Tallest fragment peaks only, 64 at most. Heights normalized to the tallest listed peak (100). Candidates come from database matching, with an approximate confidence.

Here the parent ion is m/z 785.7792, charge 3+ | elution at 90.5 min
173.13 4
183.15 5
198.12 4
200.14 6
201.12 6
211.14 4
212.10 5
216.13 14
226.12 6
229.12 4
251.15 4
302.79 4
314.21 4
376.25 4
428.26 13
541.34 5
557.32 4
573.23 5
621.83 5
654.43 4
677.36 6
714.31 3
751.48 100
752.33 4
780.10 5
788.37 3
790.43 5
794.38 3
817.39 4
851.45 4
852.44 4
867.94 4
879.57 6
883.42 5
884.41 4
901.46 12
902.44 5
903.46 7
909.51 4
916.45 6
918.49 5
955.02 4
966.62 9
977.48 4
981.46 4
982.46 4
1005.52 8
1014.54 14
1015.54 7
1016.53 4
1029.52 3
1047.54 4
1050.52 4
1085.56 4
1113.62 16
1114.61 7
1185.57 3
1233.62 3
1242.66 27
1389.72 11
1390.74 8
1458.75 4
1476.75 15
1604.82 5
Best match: GGGISMRELIVEFSKPLLPVGR
Probability correct: 0.99
Other contenders: none
PTMs: none | Mass error: +0.6 ppm | Cleavages seen: 11 of 21 | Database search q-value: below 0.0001 | Source protein: Eukaryotic translation initiation factor 4 gamma, 3 (Eif4g3, A0AAA9WW03) | Location: 1625-1646 | Organism: Mus musculus | Observed mass: 2354.316 Da | Residues whose order the peaks leave open: G1-E8, P19-R22
Labelled peaks:
173.13 4 int. IS-CO
183.15 5 int. PL-CO
198.12 4 int. SK-H2O
200.14 6 n/a
201.12 6 int. IS
211.14 4 int. PL
212.10 5 n/a
216.13 14 int. SK
226.12 6 n/a
229.12 4 int. VE
251.15 4 n/a
302.79 4 n/a
314.21 4 n/a
376.25 4 y7^2+
428.26 13 y4
541.34 5 y5
557.32 4 b11^2+
573.23 5 n/a
621.83 5 b12^2+
654.43 4 y6
677.36 6 n/a
714.31 3 n/a
751.48 100 y7
752.33 4 n/a
780.10 5 prec-NH3^3+
788.37 3 b8
790.43 5 n/a
794.38 3 n/a
817.39 4 n/a
851.45 4 b16^2+
852.44 4 n/a
867.94 4 n/a
879.57 6 y8
883.42 5 n/a
884.41 4 n/a
901.46 12 b9
902.44 5 n/a
903.46 7 n/a
909.51 4 n/a
916.45 6 n/a
918.49 5 n/a
955.02 4 n/a
966.62 9 y9
977.48 4 n/a
981.46 4 n/a
982.46 4 n/a
1005.52 8 n/a
1014.54 14 b10
1015.54 7 n/a
1016.53 4 n/a
1029.52 3 n/a
1047.54 4 n/a
1050.52 4 n/a
1085.56 4 n/a
1113.62 16 b11
1114.61 7 n/a
1185.57 3 n/a
1233.62 3 n/a
1242.66 27 b12
1389.72 11 b13
1390.74 8 n/a
1458.75 4 b14-H2O
1476.75 15 b14
1604.82 5 b15

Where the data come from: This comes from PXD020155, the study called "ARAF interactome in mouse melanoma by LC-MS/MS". The analysed material came from Mus musculus. Experimental condition: strain: NRAS-mutated mouse melanoma cells; material: cultured melanoma cells; medium: HAM F-12 with 10% fetal bovine serum; extract: anti-ARAF immunoprecipitation, on-bead tryptic digest. Proteins were cut into peptides with trypsin. Run on Q Exactive HF-X, fragmented with HCD.